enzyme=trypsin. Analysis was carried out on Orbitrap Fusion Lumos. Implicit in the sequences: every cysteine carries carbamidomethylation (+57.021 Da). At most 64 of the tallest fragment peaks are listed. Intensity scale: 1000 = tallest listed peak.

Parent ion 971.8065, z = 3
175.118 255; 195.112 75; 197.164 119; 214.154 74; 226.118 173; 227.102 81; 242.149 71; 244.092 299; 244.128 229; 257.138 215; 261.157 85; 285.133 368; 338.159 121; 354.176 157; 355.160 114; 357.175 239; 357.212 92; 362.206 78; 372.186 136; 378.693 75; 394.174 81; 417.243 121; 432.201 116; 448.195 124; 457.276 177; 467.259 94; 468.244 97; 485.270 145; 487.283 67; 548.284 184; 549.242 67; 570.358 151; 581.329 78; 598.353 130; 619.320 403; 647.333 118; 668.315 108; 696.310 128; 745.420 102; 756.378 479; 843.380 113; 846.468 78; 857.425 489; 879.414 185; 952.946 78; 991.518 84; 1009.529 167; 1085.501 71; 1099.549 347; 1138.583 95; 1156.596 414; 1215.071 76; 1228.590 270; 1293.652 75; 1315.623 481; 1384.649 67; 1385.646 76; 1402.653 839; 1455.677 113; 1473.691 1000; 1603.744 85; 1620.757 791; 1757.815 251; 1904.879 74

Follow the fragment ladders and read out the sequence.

From precursor m/z 971.8065 and charge 3+, the neutral mass comes to 2912.398 Da.

y ions: C-terminus first, starting mass water plus a proton (19.018):
y1 175.118: +156.100 = R
y3 417.243: +242.125 = a gap, perhaps E + L/I, or K + N
y4 548.284: +131.041 = M
y5 619.320: +71.036 = A
y6 756.378: +137.058 = H
y7 857.425: +101.047 = T
y9 1099.549: +242.124 = a gap, perhaps E + L/I, or K + N
y10 1228.590: +129.041 = E
y11 1315.623: +87.033 = S
y12 1402.653: +87.030 = S
y13 1473.691: +71.038 = A
y14 1620.757: +147.066 = F
y15 1757.815: +137.058 = H
y16 1904.879: +147.064 = F
The whole peptide (MH+) lies 1008.53 above the last y ion, matching a gap that this step does not resolve

With a proton (1.007) as the starting point, the b ladder from the N-terminus reads:
b2 244.128: +243.121 = a gap, perhaps D + K, or G + W, or R + S
b3 372.186: +128.058 = Q
b4 485.270: +113.084 = L/I
b5 598.353: +113.083 = L/I
b6 745.420: +147.067 = F
b7 846.468: +101.048 = T
b8 1009.529: +163.061 = Y
b9 1156.596: +147.067 = F
b10 1293.652: +137.056 = H

That gives [243.121]QLLFTYFHFASSE[242.124]THAM[242.125]R; these steps do not settle the rest. L = Leu or Ile.

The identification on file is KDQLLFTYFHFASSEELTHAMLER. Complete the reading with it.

Gap 243.121 -> KD (243.122)
Gap 242.124 -> EL (242.127)
Gap 242.125 -> LE (242.127)
The whole peptide comes to 2912.417 Da, against 2912.398 measured.

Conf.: near certain
Interpreted peaks:
y1 +R: 175.118
y3 +LE: 417.243
y4 +M: 548.284
y5 +A: 619.320
y6 +H: 756.378
y6++: 378.693
y7 +T: 857.425
y9 +EL: 1099.549
y10 +E: 1228.590
y11 +S: 1315.623
y12 +S: 1402.653
y13 +A: 1473.691
y14 +F: 1620.757
y15 +H: 1757.815
y15++: 879.414
y16 +F: 1904.879
y16++: 952.946
y20++: 1215.071
b2 +KD: 244.128
b3 +Q: 372.186
b4 +L: 485.270
b5 +L: 598.353
b6 +F: 745.420
b7 +T: 846.468
b8 +Y: 1009.529
b9 +F: 1156.596
b10 +H: 1293.652
b10++: 647.333
y12-H2O: 1384.649
y13-H2O: 1455.677
y14-NH3: 1603.744
b2-H2O: 226.118
b2-NH3: 227.102
b3-H2O: 354.176
b3-NH3: 355.160
b4-H2O: 467.259
b4-NH3: 468.244
b5-NH3: 581.329
b8-H2O: 991.518
b9-H2O: 1138.583
a4: 457.276
a5: 570.358
internal QL-CO: 214.154
internal QL: 242.149
internal DQ: 244.092
internal FH-CO: 257.138
internal LF: 261.157
internal FH: 285.133
internal DQL: 357.175
internal LFT: 362.206
internal FHF: 432.201
internal YFH: 448.195
internal TYFH: 549.242
y12-H2O isotope: 1385.646